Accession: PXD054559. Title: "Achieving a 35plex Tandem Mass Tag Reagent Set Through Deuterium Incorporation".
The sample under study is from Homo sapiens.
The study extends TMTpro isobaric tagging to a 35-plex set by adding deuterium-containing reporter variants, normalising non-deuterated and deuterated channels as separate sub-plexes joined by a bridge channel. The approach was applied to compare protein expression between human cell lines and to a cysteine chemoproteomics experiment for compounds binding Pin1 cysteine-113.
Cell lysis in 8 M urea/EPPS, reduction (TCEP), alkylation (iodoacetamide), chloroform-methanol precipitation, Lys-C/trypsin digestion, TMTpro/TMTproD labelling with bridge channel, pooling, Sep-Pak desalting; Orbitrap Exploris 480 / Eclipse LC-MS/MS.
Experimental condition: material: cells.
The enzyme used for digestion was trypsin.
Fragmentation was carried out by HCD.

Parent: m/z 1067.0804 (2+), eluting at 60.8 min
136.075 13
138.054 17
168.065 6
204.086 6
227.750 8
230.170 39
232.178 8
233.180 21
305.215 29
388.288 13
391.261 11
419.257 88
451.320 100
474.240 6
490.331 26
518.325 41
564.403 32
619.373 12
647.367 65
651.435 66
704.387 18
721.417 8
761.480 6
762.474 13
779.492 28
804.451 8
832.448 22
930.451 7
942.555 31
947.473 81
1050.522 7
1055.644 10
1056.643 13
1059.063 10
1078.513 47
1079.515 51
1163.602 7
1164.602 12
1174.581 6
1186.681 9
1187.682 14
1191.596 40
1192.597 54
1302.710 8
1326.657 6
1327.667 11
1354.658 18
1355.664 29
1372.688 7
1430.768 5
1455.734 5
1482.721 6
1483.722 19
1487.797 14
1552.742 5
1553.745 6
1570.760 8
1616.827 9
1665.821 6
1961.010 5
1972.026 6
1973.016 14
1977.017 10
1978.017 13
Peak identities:
| m/z | ion |
|---|---|
| 136.075 | imm. Y |
| 305.215 | tag ion |
| 391.261 | a1 |
| 419.257 | b1 |
| 451.320 | y1 |
| 490.331 | a2 |
| 518.325 | b2 |
| 564.403 | y2 |
| 619.373 | a3 |
| 647.367 | b3 |
| 651.435 | y3 |
| 704.387 | b4 |
| 761.480 | y4-H2O |
| 762.474 | y4-NH3 |
| 779.492 | y4 |
| 804.451 | a5 |
| 832.448 | b5 |
| 930.451 | b6-NH3 |
| 942.555 | y5 |
| 947.473 | b6 |
| 1050.522 | a7 |
| 1055.644 | y6 |
| 1056.643 | y6 isotope |
| 1078.513 | b7 |
| 1079.515 | b7 isotope |
| 1163.602 | a8 |
| 1174.581 | b8-NH3 |
| 1186.681 | y7 |
| 1191.596 | b8 |
| 1192.597 | b8 isotope |
| 1326.657 | a9 |
| 1354.658 | b9 |
| 1355.664 | b9 isotope |
| 1482.721 | b10 |
| 1665.821 | b12-NH3 |
Peptide call: [TMTpro]-NVEGQDMLYQSLK[TMTpro] (secure)
Modified residues: a TMTpro tag on the N-terminus and a TMTpro tag on K13
Calculated monoisotopic mass: 2132.1433 Da
Backbone bonds with an ion: 12 of 12
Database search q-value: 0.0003
Neutral mass: 2132.146 Da